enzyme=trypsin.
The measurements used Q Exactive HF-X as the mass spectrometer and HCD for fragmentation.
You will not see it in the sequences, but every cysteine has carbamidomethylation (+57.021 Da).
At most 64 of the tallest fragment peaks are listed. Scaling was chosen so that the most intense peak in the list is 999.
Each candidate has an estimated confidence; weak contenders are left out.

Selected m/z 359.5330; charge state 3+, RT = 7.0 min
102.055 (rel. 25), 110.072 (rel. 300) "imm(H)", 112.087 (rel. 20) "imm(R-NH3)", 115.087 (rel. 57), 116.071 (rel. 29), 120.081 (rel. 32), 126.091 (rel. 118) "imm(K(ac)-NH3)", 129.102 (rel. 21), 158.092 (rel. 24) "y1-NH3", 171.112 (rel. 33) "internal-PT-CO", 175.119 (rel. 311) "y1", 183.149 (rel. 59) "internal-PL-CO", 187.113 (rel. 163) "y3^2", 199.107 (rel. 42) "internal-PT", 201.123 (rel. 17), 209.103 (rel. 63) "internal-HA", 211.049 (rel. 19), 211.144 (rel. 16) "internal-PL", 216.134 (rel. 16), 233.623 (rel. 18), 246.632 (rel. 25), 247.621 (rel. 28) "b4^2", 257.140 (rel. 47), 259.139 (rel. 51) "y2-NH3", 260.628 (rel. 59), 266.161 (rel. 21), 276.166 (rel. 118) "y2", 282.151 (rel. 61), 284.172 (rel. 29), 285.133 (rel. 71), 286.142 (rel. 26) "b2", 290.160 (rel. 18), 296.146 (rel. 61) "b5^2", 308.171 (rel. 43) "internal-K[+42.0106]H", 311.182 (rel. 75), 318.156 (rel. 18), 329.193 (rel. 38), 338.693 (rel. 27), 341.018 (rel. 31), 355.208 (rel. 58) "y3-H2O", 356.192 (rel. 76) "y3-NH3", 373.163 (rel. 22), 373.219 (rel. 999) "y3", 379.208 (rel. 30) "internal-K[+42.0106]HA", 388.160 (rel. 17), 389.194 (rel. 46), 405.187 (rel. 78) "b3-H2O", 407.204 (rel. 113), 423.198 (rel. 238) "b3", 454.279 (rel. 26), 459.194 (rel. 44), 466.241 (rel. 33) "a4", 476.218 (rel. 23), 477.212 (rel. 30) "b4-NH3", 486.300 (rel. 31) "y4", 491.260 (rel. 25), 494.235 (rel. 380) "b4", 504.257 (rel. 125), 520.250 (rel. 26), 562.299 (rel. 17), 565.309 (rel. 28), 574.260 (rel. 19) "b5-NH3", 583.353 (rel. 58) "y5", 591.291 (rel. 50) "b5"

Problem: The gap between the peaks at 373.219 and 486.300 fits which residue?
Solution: Observed difference: 113.081. Matching residue: leucine or isoleucine (L/I). Residue mass: 113.084.

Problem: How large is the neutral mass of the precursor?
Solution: 1075.577 Da, from (m/z − 1.00728) × 3.

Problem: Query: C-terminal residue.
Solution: R = arginine.

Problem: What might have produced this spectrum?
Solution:
- DK[+42.0106]HAPLPTR (confidence 0.98)

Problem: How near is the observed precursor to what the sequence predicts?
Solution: Calculated m/z 359.5331 implies an error of -0.3 ppm.

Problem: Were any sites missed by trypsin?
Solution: Zero missed sites.